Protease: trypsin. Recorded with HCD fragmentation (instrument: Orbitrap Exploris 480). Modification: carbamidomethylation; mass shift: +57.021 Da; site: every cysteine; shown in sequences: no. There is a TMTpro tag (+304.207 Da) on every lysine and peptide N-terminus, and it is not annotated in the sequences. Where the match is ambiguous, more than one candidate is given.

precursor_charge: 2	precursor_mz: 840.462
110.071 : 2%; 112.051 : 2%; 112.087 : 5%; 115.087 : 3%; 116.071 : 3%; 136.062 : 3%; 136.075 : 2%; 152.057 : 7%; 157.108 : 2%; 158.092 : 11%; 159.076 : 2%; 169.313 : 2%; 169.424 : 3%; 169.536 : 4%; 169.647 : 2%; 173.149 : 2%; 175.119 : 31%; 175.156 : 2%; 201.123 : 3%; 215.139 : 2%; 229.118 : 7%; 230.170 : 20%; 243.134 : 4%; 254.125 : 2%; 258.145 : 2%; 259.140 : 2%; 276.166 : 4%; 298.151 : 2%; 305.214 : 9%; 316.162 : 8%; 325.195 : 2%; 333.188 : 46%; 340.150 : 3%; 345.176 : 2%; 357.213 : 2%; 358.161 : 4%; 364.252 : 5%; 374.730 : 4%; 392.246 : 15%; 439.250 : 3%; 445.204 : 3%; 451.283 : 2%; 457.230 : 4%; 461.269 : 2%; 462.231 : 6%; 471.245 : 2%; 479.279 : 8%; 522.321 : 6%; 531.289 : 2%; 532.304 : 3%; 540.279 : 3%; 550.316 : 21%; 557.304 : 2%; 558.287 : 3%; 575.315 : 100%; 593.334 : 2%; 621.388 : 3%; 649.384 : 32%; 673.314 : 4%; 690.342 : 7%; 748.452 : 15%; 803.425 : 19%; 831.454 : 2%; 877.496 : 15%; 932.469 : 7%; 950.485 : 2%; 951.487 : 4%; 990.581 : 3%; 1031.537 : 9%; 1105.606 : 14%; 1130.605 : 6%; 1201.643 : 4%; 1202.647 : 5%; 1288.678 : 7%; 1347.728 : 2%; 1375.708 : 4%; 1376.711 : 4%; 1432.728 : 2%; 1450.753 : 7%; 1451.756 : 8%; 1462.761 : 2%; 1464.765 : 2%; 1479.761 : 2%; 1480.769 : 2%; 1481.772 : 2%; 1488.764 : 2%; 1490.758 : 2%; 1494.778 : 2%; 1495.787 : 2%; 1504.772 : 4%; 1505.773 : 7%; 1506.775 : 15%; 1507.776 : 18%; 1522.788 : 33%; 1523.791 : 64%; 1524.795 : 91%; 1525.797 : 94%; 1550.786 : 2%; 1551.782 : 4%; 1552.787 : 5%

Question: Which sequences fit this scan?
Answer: SSAVVELDLEGTR - firm

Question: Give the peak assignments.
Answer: 112.087 (immonium R-NH3), 157.108 (y1-H2O), 158.092 (y1-NH3), 159.076 (int. SA), 175.119 (y1), 201.123 (int. VE-CO), 215.139 (int. EL-CO), 229.118 (int. VE), 243.134 (int. EL), 258.145 (int. SAV), 259.140 (y2-NH3), 276.166 (y2), 305.214 (whole tag), 316.162 (y3-NH3), 333.188 (y3), 340.150 (int. ELD-H2O), 357.213 (int. SAVV), 358.161 (int. ELD), 364.252 (a1), 392.246 (b1), 445.204 (y4-NH3), 451.283 (a2), 457.230 (int. VELD), 461.269 (b2-H2O), 462.231 (y4), 471.245 (int. ELDL), 479.279 (b2), 522.321 (a3), 532.304 (b3-H2O), 550.316 (b3), 557.304 (y5-H2O), 558.287 (y5-NH3), 575.315 (y5), 621.388 (a4), 649.384 (b4), 673.314 (y6-NH3), 690.342 (y6), 748.452 (b5), 803.425 (y7), 831.454 (p-H2O(2+)), 877.496 (b6), 932.469 (y8), 990.581 (b7), 1031.537 (y9), 1105.606 (b8), 1130.605 (y10), 1201.643 (y11), 1202.647 (y11 isotope), 1288.678 (y12), 1347.728 (b10)

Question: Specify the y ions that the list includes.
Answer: y1, y2, y3, y4, y5, y6, y7, y8, y9, y10, y11 and y12.

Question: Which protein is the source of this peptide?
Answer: La-related protein 7 (LARP7, Q4G0J3), residues 96 to 108.

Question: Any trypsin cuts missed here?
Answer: None present.